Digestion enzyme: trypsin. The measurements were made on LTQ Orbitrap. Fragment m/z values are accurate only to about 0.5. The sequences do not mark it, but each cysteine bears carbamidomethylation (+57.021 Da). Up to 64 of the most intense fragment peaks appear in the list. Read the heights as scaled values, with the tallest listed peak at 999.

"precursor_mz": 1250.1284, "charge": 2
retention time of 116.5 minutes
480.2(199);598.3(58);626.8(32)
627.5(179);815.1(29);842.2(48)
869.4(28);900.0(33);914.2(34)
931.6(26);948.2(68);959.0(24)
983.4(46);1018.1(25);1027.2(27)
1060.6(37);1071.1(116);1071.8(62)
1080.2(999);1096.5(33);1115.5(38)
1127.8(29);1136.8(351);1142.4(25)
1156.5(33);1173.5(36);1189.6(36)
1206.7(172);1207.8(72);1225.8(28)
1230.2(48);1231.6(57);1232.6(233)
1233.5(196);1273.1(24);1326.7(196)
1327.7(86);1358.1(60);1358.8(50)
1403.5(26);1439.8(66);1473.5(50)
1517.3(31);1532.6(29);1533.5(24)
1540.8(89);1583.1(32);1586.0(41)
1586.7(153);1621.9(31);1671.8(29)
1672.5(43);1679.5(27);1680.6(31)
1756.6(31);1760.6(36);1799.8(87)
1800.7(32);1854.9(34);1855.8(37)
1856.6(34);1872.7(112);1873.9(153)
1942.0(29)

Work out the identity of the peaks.
y4 480.2
y5 627.5
y7 869.4
a8 931.6
y8 983.4
b9 1060.6
y18-H2O^2+ 1071.1
y18^2+ 1080.2
y9 1096.5
y19^2+ 1136.8
b10-NH3 1156.5
b10 1173.5
y11 1326.7
y11 isotope 1327.7
y12 1439.8
y13 1540.8
y14 1671.8
y15 1799.8
y15 isotope 1800.7
b16-H2O 1854.9
b16 1872.7
b16 isotope 1873.9

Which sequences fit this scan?
* NIIPFDQMTIDDLNEIFPETK[Label:13C(6)] 0.99

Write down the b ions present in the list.
b9, b10 and b16.

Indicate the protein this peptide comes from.
ATP synthase peripheral stalk subunit d, mitochondrial (Atp5pd, Q9DCX2), residues 124 to 144.